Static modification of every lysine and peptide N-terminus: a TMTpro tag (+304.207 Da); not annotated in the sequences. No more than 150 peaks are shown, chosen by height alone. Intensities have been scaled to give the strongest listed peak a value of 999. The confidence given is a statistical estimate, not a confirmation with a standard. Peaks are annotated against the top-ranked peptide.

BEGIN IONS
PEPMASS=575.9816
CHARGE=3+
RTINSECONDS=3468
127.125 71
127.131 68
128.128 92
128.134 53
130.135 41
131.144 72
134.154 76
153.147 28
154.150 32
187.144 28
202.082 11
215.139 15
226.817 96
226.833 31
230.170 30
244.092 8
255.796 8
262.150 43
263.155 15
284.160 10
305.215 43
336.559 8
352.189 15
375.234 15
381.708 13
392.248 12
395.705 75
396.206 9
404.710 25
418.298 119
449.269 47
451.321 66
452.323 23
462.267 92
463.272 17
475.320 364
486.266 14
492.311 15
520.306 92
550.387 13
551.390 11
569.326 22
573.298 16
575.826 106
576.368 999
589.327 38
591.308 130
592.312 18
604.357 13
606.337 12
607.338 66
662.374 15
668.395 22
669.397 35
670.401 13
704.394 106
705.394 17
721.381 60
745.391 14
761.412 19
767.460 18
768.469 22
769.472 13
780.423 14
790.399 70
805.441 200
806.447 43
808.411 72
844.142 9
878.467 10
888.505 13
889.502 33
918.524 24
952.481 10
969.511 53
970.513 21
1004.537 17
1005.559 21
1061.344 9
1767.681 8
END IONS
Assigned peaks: 375.234 y3, 462.267 y4, 591.308 y5, 704.394 y6, 805.441 y7, 918.524 y8, 1005.559 y9, 392.248 b1, 449.269 b2, 520.306 b3, 607.338 b4, 721.381 b5, 808.411 b6, 573.298 y5-H2O, 589.327 b4-H2O, 790.399 b6-H2O, 1004.537 b8-H2O, 492.311 a3, 780.423 a6, 187.144 internal LT-CO, 202.082 internal SN, 215.139 internal LT, 305.215 intact tag, 127.125 reporter ion, 127.131 reporter ion, 128.128 reporter ion, 128.134 reporter ion, 130.135 reporter ion, 131.144 reporter ion, 134.154 reporter ion, 463.272 y4 isotope, 592.312 y5 isotope, 705.394 y6 isotope, 806.447 y7 isotope
Sequence: SGASNSLTLESSLR
Confidence in the match: very strong, 99%
PTMs: only the fixed ones | Formula: C65[13C]7H125N19[15N]2O27 | Matched intensity: 41% | Cleavages seen: 11 of 13

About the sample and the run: Enzymatic digestion was performed using trypsin. Spectrometer: Orbitrap Fusion Lumos.